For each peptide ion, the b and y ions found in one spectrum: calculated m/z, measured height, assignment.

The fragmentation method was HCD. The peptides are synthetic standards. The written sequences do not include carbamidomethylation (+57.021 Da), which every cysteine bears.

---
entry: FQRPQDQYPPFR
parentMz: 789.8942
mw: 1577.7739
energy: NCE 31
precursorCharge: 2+
moz: [175.119, 276.134, 432.235, 516.293, 574.280, 580.778, 652.331, 679.356, 772.374, 807.415, 900.432, 922.442, 1050.500, 1063.496, 1147.553, 1404.670]
intensity: [202, 73, 304, 321, 64, 34, 71, 58, 999, 703, 101, 61, 32, 391, 466, 98]
label: ["y1", "b2", "b3", "y4", "y9²⁺", "b9²⁺", "y10²⁺", "y5", "b6", "y6", "b7", "y7", "y8", "b8", "y9", "b11"]

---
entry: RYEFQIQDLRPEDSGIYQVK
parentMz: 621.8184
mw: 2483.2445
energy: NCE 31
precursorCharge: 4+
moz: [147.113, 246.181, 269.155, 298.645, 320.172, 325.697, 362.674, 374.240, 419.216, 449.214, 537.303, 568.285, 593.288, 596.283, 646.336, 650.387, 675.352, 702.878, 707.409, 724.341, 760.391, 794.441, 824.420, 837.425, 845.913, 880.963, 917.940, 944.992, 1080.511, 1135.563]
intensity: [114, 139, 15, 21, 46, 15, 114, 44, 17, 431, 277, 104, 14, 540, 58, 39, 22, 443, 45, 999, 524, 104, 749, 202, 55, 318, 106, 14, 37, 46]
label: ["y1", "y2", "y4²⁺", "b4²⁺", "b2", "y5²⁺", "b5²⁺", "y3", "b6²⁺", "b3", "y4", "y10²⁺", "b14³⁺", "b4", "y11²⁺", "y5", "b10²⁺", "y12²⁺", "y6", "b5", "y13²⁺", "y7", "y14²⁺", "b6", "b13²⁺", "y15²⁺", "b15²⁺", "y16²⁺", "b8", "y10"]

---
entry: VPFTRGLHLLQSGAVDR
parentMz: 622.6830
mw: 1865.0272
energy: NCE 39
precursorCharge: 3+
moz: [175.119, 197.128, 290.146, 344.197, 386.229, 389.214, 454.759, 460.251, 511.301, 517.273, 548.299, 567.843, 601.346, 604.305, 658.367, 732.363, 761.926, 771.451, 835.460, 845.448, 846.465, 883.987, 908.510, 958.532, 1021.594, 1265.696]
intensity: [999, 179, 65, 200, 30, 71, 392, 58, 129, 304, 58, 39, 54, 748, 71, 709, 57, 233, 157, 597, 243, 273, 257, 190, 35, 54]
label: ["y1", "b2", "y2", "b3", "b7²⁺", "y3", "b8²⁺", "y4", "b9²⁺", "y5", "y10²⁺", "b10²⁺", "b5", "y6", "b6", "y7", "y14²⁺", "b7", "y15²⁺", "y8", "b16²⁺", "y16²⁺", "b8", "y9", "b9", "y12"]

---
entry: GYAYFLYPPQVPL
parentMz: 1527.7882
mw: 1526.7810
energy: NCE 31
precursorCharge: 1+
moz: [221.092, 229.155, 292.129, 328.223, 455.193, 456.282, 553.334, 602.261, 650.387, 715.345, 813.451, 878.408, 1200.572, 1299.641]
intensity: [12, 86, 43, 17, 34, 5, 47, 43, 999, 63, 17, 20, 7, 14]
label: ["b2", "y2", "b3", "y3", "b4", "y4", "y5", "b5", "y6", "b6", "y7", "b7", "b10", "b11"]

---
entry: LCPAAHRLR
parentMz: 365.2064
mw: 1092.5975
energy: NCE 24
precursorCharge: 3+
moz: [175.119, 274.122, 288.203, 291.185, 326.704, 362.222, 410.749, 490.764, 581.363, 652.400, 723.437]
intensity: [16, 67, 5, 3, 15, 21, 999, 137, 3, 3, 3]
label: ["y1", "b2", "y2", "y4²⁺", "y5²⁺", "y6²⁺", "y7²⁺", "y8²⁺", "y4", "y5", "y6"]

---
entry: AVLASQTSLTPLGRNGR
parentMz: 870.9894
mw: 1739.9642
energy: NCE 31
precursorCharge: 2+
moz: [171.113, 175.119, 284.197, 346.183, 355.234, 586.331, 671.372, 693.876, 729.395, 769.443, 785.937, 870.490, 871.488, 1171.654]
intensity: [4, 8, 16, 3, 3, 16, 3, 5, 9, 8, 13, 42, 999, 4]
label: ["b2", "y1", "b3", "y3", "b4", "y11²⁺", "b7", "y13²⁺", "y14²⁺", "y7", "y15²⁺", "y8", "b9", "y11"]

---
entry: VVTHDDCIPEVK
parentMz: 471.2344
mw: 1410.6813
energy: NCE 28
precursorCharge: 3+
moz: [147.113, 199.144, 236.642, 246.181, 334.156, 373.199, 375.224, 414.171, 437.251, 472.277, 519.240, 552.278, 556.756, 585.361, 607.280, 656.814, 667.305, 745.391, 827.335, 860.418, 940.419, 975.445, 1112.504]
intensity: [100, 97, 163, 320, 7, 5, 41, 33, 16, 999, 5, 15, 245, 41, 584, 381, 80, 33, 474, 47, 58, 149, 10]
label: ["y1", "b2", "y4²⁺", "y2", "b6²⁺", "y6²⁺", "y3", "b7²⁺", "b4", "y4", "b9²⁺", "b5", "y9²⁺", "y5", "y10²⁺", "y11²⁺", "b6", "y6", "b7", "y7", "b8", "y8", "y9"]

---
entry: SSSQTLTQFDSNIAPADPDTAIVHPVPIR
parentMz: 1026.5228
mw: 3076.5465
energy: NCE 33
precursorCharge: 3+
moz: [175.071, 175.119, 359.722, 385.256, 390.162, 465.798, 484.324, 491.210, 501.316, 551.840, 581.377, 604.294, 657.880, 705.341, 715.394, 718.436, 750.912, 799.438, 817.504, 833.400, 834.957, 930.588, 980.468, 1001.625, 1102.673, 1123.084, 1217.700, 1237.637, 1314.753, 1409.654, 1429.780, 1500.817, 1597.870, 1668.907]
intensity: [133, 139, 58, 345, 88, 28, 37, 164, 23, 91, 999, 85, 522, 87, 113, 592, 46, 479, 334, 53, 233, 153, 28, 80, 215, 30, 55, 27, 801, 28, 75, 52, 497, 165]
label: ["b2", "y1", "y6²⁺", "y3", "b4", "y8²⁺", "y4", "b5", "y9²⁺", "y10²⁺", "y5", "b6", "y12²⁺", "b7", "y13²⁺", "y6", "y14²⁺", "y15²⁺", "y7", "b8", "y16²⁺", "y8", "b9", "y9", "y10", "y21²⁺", "y11", "y23²⁺", "y12", "b13", "y13", "y14", "y15", "y16"]

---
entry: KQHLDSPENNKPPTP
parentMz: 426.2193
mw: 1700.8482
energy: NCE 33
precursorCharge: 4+
moz: [116.071, 254.156, 311.669, 355.185, 394.220, 403.711, 411.224, 463.569, 468.233, 507.304, 525.254, 525.258, 622.331, 709.363, 935.458]
intensity: [999, 35, 68, 115, 107, 123, 90, 54, 70, 43, 34, 34, 75, 137, 29]
label: ["y1", "b4²⁺", "b5²⁺", "b6²⁺", "b3", "b7²⁺", "y4", "b12³⁺", "b8²⁺", "b4", "b9²⁺", "y14³⁺", "b5", "b6", "b8"]

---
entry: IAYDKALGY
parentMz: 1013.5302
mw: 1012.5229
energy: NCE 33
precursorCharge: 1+
moz: [185.128, 239.103, 348.192, 423.224, 463.219, 551.319, 591.314, 662.351, 666.346, 775.435, 829.409, 832.456, 900.446]
intensity: [283, 22, 86, 18, 254, 148, 339, 999, 80, 372, 63, 106, 32]
label: ["b2", "y2", "b3", "y4", "b4", "y5", "b5", "b6", "y6", "b7", "y7", "b8", "y8"]

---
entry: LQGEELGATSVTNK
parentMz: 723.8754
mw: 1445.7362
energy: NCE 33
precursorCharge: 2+
moz: [147.113, 242.150, 261.156, 299.171, 362.203, 428.214, 461.272, 548.304, 557.257, 649.352, 670.341, 720.389, 777.410, 890.494, 1019.537, 1205.601, 1300.638]
intensity: [331, 850, 247, 375, 455, 227, 135, 292, 305, 240, 223, 207, 999, 324, 310, 835, 107]
label: ["y1", "b2", "y2", "b3", "y3", "b4", "y4", "y5", "b5", "y6", "b6", "y7", "y8", "y9", "y10", "y12", "b13"]

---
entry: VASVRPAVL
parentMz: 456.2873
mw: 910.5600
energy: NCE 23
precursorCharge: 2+
moz: [132.102, 171.113, 231.170, 258.145, 305.687, 341.206, 357.213, 371.235, 390.740, 399.260, 406.753, 513.314, 555.361, 610.367, 654.430, 681.404, 741.462, 780.473, 812.499]
intensity: [173, 380, 33, 42, 4, 33, 5, 14, 114, 54, 10, 65, 77, 71, 70, 166, 999, 308, 335]
label: ["y1", "b2", "y2", "b3", "b6²⁺", "b7²⁺", "b4", "y7²⁺", "b8²⁺", "y4", "y8²⁺", "b5", "y5", "b6", "y6", "b7", "y7", "b8", "y8"]

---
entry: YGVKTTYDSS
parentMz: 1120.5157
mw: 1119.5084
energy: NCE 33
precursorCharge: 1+
moz: [193.082, 221.092, 308.109, 320.160, 448.255, 471.172, 549.303, 650.351, 673.268, 801.362, 813.414, 900.431, 928.441, 957.452, 1015.473]
intensity: [61, 687, 45, 382, 426, 60, 999, 408, 55, 402, 262, 62, 313, 73, 83]
label: ["y2", "b2", "y3", "b3", "b4", "y4", "b5", "b6", "y6", "y7", "b7", "y8", "b8", "y9", "b9"]

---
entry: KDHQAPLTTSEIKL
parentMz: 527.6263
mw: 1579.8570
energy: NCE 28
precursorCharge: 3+
moz: [132.102, 255.127, 260.197, 290.646, 339.172, 345.705, 373.281, 381.188, 395.714, 446.238, 496.762, 501.298, 509.247, 540.278, 580.284, 589.356, 604.799, 661.341, 690.403, 725.388, 790.421, 791.451, 891.468, 904.535, 1001.588, 1208.591]
intensity: [211, 153, 389, 497, 742, 162, 249, 133, 999, 491, 161, 717, 125, 59, 902, 550, 443, 209, 679, 61, 310, 959, 81, 145, 235, 57]
label: ["y1", "b4²⁺", "y2", "b5²⁺", "b6²⁺", "y6²⁺", "y3", "b3", "b7²⁺", "b8²⁺", "b9²⁺", "y9²⁺", "b4", "b10²⁺", "b5", "y5", "b11²⁺", "b12²⁺", "y6", "b13²⁺", "b7", "y7", "b8", "y8", "y9", "b11"]